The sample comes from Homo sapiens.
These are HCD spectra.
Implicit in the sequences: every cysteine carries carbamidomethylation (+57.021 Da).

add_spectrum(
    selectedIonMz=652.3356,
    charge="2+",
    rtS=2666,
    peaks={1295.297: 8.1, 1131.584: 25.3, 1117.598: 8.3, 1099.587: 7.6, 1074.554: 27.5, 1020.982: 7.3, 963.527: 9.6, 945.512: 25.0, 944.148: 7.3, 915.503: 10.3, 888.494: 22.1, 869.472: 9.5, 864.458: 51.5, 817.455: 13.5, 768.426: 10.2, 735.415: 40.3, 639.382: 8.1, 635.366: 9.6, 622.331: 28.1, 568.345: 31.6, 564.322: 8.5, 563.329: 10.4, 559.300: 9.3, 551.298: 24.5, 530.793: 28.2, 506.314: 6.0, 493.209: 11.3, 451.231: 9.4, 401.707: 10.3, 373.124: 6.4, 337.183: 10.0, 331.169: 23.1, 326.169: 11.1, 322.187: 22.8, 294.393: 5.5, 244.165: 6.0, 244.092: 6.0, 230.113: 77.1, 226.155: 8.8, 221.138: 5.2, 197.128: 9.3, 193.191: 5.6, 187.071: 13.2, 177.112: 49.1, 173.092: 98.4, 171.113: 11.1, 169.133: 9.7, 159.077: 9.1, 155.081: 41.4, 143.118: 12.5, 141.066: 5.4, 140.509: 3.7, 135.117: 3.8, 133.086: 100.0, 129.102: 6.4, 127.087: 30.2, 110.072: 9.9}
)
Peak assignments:
m/z 173.092: y2 +PG
m/z 230.113: y3 +G
m/z 551.298: y6 +HLA
m/z 622.331: y7 +A
m/z 735.415: y8 +L
m/z 864.458: y9 +E
m/z 963.527: y10 +V
m/z 530.793: y11(2+) +P
m/z 1117.598: y12 +G
m/z 559.300: y12(2+)
m/z 187.071: b2 +GE
m/z 244.092: b3 +G
m/z 1074.554: b11
m/z 1131.584: b12 +G
m/z 155.081: y2-18
m/z 945.512: y10-18
m/z 1099.587: y12-18
m/z 159.077: a2
m/z 169.133: PV-28 internal
m/z 197.128: PV internal
m/z 322.187: LAH internal
m/z 326.169: PVE internal
m/z 451.231: ELAH internal
m/z 110.072: Imm-H
First choice: GEGPVELAHLAGPG, 0.99
Mods: none; Calculated monoisotopic mass: 1302.6568 Da; Matched intensity: 56%; Cleavages seen: 9 of 13; Measured neutral mass: 1302.657 Da; Residues the ladder does not order: G1-E2, H9-A11, P13-G14